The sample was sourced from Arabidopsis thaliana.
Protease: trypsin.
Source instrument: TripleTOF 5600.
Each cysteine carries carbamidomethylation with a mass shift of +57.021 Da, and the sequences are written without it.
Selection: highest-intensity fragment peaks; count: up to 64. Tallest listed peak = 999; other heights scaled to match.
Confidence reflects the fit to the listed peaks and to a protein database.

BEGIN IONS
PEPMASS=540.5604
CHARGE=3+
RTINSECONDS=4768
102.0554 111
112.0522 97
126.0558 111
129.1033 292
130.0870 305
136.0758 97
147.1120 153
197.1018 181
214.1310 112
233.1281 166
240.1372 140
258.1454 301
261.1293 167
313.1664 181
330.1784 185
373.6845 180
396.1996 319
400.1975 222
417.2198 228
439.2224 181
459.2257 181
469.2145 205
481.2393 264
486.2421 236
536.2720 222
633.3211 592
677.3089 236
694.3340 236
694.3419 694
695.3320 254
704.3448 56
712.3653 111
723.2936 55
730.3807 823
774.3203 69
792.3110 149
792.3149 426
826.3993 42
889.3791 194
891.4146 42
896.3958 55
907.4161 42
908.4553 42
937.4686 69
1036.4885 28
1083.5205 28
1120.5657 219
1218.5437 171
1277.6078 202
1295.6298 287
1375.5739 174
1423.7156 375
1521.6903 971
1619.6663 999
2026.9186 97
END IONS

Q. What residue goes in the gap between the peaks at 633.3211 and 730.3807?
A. A residue mass of 97.0528, that of proline (P), matches the observed gap of 97.0596.

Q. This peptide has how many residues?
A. Residues: 13.

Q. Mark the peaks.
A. Imm-E 102.0554, y1-H2O 129.1033, y1-NH3 130.0870, Imm-Y 136.0758, y1 147.1120, b2-NH3 197.1018, b2 214.1310, y2-H2O 258.1454, b6-H3PO4²⁺ 313.1664, b4 400.1975, y3 439.2224, b5-H3PO4 469.2145, y4 536.2720, y5 633.3211, y6-H2O 712.3653, b6 723.2936, y6 730.3807, b7-H3PO4 792.3149, b8-H3PO4 889.3791, b12-H3PO4 1375.5739, precursor 1619.6663

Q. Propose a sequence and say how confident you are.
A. GRGES(+79.97)RS(+79.97)PPPYEK, very strong, 99%